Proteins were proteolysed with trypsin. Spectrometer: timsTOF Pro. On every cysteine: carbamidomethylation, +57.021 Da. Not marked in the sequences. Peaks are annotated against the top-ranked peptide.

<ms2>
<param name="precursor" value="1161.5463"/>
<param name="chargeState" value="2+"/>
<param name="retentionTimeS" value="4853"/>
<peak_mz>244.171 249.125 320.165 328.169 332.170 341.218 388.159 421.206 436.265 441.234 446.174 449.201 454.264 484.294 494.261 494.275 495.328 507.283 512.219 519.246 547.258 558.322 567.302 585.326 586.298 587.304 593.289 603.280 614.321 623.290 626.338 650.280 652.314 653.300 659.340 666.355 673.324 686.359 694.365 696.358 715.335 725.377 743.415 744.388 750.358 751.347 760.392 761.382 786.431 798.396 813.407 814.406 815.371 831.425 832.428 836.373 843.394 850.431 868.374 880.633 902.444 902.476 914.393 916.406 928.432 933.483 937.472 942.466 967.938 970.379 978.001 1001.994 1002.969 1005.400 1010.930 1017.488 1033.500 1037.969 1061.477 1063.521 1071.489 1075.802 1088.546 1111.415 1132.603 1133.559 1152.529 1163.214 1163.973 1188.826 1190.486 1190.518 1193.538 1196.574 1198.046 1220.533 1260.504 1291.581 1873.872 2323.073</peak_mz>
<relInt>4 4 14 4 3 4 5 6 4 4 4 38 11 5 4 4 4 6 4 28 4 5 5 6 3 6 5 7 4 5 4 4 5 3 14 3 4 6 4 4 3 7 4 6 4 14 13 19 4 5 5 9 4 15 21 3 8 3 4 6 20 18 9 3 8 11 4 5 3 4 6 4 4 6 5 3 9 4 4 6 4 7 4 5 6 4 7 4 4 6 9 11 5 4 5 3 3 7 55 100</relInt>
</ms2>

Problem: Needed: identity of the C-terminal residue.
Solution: The residue is arginine (R).

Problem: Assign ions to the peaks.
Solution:
1873.872  y16
449.201  b4
519.246  y4
902.476  b9
831.425  b8
751.347  y6
659.340  b6
320.165  b3
760.392  b7
1190.518  y9
454.264  int(PLTAA)
914.393  y7
1033.500  b10
928.432  y16-H2O²⁺
1152.529  prec-H2O²⁺
421.206  a4
813.407  b8-H2O
249.125  b2
441.234  int(EPLT)
650.280  y5
1061.477  y8

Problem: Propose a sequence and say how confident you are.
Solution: TFAEPLTAAMVEFYTMSQER, probability 99%

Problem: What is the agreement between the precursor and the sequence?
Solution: Error in ppm: +3.1 (calculated m/z 1161.5427).

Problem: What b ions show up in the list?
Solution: b2, b3, b4, b6, b7, b8, b9 and b10.

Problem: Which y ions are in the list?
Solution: y4, y5, y6, y7, y8, y9 and y16.

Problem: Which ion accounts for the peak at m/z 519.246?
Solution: m/z 519.246 = y4; the last 4 residues (SQER), charge 1+.